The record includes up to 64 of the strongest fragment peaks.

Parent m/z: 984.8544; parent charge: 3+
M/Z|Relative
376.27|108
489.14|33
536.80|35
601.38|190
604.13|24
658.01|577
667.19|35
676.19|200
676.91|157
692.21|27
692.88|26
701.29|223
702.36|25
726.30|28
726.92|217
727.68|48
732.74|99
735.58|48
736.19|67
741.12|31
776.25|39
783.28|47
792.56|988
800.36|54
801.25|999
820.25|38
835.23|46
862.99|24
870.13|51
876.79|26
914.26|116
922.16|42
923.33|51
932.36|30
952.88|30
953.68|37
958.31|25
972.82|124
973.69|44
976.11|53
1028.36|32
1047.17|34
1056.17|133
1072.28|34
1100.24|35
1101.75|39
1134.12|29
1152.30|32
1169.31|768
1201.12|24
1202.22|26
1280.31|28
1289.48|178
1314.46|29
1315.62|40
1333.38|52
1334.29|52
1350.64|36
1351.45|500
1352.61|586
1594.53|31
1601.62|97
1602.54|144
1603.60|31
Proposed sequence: (tmt)-ALPEFGEVEISSLPDGTTFEDIK(tmt)
Conf.: fairly high
Formula: C128[13C]8H212N26[15N]2O44 | Calculated mass: 2951.5421 Da | Precursor mass error: -0.3 ppm | Organism: Mus musculus | Neutral mass: 2951.541 Da | Residues the ladder does not order: A1-V8, P14-E20
Peaks accounted for: 801.25 (b13(2+)) | 792.56 (b13-H2O(2+)) | 658.01 (b10(2+) or b17(3+)) | 1351.45 (y10) | 701.29 (b11(2+)) | 676.19 (y10(2+)) | 601.38 (b9(2+)) | 1289.48 (b22(2+)) | 376.27 (y1) | 732.74 (y11(2+)) | 1601.62 (b13) | 776.25 (y12(2+)) | 1072.28 (b8) | 489.14 (y2) | 1314.46 (b10) | 692.21 (b11-H2O(2+)) | 604.13 (y3)

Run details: The sample under study is from Mus musculus. Peptides were generated by digestion with trypsin. Fragmented using CID. Fragment masses are of low resolution, good to about 0.5 m/z.